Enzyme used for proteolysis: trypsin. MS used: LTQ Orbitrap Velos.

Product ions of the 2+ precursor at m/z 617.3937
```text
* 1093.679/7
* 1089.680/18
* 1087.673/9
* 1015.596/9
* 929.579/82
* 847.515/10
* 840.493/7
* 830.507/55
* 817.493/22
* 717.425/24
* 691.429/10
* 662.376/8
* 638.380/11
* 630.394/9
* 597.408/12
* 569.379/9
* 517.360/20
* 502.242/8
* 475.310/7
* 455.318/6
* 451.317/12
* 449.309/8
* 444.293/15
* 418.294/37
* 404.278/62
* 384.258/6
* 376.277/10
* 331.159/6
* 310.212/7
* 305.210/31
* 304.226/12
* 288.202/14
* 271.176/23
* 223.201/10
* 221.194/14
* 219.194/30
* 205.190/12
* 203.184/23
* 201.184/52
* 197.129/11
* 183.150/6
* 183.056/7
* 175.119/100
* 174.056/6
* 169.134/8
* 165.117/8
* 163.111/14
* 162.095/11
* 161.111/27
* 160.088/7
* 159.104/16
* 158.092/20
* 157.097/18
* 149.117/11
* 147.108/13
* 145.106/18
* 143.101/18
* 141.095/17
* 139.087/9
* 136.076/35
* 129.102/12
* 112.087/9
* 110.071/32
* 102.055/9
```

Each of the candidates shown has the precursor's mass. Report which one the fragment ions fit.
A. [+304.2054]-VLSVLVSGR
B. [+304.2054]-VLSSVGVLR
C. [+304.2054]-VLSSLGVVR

B = [+304.2054]-VLSSVGVLR. Matches (b and y ions) = 6 for A, 10 for B and 7 for C.

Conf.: near certain, 99%
Assignments: R-NH3 immonium 112.087, y1-NH3 158.092, y1 175.119, y2-NH3 271.176, y2 288.202, whole tag 305.210, SSVG internal 331.159, b1 404.278, y4 444.293, b2 517.360, y6 630.394, b4 691.429, y7 717.425, y8 830.507, b6 847.515